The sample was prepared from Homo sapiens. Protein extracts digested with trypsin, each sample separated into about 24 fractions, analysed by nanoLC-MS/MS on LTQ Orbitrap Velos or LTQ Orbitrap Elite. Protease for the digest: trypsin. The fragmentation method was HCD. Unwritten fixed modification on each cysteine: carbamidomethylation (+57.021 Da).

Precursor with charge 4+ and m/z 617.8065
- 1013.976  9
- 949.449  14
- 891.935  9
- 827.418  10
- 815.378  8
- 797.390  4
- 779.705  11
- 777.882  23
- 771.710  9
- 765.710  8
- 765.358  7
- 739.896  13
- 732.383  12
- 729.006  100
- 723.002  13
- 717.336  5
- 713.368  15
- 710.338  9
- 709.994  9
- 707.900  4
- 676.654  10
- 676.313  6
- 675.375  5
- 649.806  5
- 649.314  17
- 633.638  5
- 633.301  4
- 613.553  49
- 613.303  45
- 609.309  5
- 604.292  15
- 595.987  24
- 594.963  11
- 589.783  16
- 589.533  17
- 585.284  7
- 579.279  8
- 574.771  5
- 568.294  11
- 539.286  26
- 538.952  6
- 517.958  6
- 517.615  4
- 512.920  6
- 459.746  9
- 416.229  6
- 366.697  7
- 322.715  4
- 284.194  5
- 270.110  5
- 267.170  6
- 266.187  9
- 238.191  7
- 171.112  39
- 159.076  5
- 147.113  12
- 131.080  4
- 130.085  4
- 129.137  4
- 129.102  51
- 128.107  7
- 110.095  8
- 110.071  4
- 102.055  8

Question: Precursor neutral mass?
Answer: It comes to 2467.197 Da, via (m/z − 1.00728) × 4.

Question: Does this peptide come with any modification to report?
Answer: Yes. Mods: acetylation on the N-terminus.

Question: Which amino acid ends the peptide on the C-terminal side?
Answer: The residue is lysine (K).

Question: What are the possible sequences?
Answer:
1. [Acetyl]-LKGTEDEVEKYSESVKEAQEK 0.98

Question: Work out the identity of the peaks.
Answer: 102.055: E immonium; 128.107: a1; 129.102: y1-H2O; 130.085: y1-NH3; 131.080: int. GT-CO; 147.113: y1; 159.076: int. GT; 171.112: b3(2+); 266.187: b2-H2O; 267.170: b2-NH3; 284.194: b2; 366.697: y6(2+); 416.229: y7(2+); 459.746: y8(2+); 594.963: y15(3+); 604.292: y5; 613.303: precursor-H2O(4+); 613.553: precursor-NH3(4+); 633.301: y16(3+); 633.638: y16(3+) iso1; 649.314: y11(2+); 676.313: y17(3+); 709.994: y18(3+); 713.368: y12(2+); 729.006: y19(3+); 732.383: y6; 771.710: y20(3+); 777.882: y13(2+); 815.378: b7; 827.418: y14(2+); 891.935: y15(2+); 949.449: y16(2+); 1013.976: y17(2+)

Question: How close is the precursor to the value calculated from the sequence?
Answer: Error +0.1 ppm vs. calculated m/z 617.8064.

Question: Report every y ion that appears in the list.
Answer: y1, y5, y6, y7, y8, y11, y12, y13, y14, y15, y16, y17, y18, y19 and y20.